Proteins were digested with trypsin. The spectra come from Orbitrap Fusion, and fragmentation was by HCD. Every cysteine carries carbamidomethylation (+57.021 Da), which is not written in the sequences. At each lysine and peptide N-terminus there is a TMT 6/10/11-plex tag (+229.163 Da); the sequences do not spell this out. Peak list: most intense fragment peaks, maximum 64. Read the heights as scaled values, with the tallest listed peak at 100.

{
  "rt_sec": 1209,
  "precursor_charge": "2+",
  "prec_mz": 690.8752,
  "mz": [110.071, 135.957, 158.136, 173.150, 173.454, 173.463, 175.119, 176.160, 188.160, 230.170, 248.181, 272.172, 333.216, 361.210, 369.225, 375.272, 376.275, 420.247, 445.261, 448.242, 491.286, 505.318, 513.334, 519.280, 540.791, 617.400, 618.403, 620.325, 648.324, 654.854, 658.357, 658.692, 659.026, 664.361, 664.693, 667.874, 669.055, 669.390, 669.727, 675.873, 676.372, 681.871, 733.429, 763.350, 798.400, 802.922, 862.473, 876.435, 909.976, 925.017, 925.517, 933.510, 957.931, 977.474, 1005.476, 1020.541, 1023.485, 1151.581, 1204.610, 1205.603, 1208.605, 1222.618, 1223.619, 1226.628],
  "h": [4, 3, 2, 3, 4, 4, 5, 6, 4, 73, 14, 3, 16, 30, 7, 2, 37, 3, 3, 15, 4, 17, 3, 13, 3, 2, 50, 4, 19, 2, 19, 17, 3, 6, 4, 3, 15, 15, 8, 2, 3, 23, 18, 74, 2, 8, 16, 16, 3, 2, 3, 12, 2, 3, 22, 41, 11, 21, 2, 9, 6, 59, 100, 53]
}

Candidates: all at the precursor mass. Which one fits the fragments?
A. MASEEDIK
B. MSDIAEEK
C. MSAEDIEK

Result: C, MSAEDIEK. The counts of b and y ions that match are 8 for A, 8 for B and 14 for C.

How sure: very strong
Fragment annotation: b5 = 763.350 | tag ion = 230.170 | y3 = 618.403 | y7 = 1020.541 | y1 = 376.275 | b1 = 361.210 | precursor-H2O^2 = 681.871 | b7 = 1005.476 | b4 = 648.324 | y4 = 733.429 | y2 = 505.318 | b6 = 876.435 | y5 = 862.473 | a1 = 333.216 | b2 = 448.242 | b3 = 519.280 | y6 = 933.510 | a3 = 491.286 | a4 = 620.325 | a2 = 420.247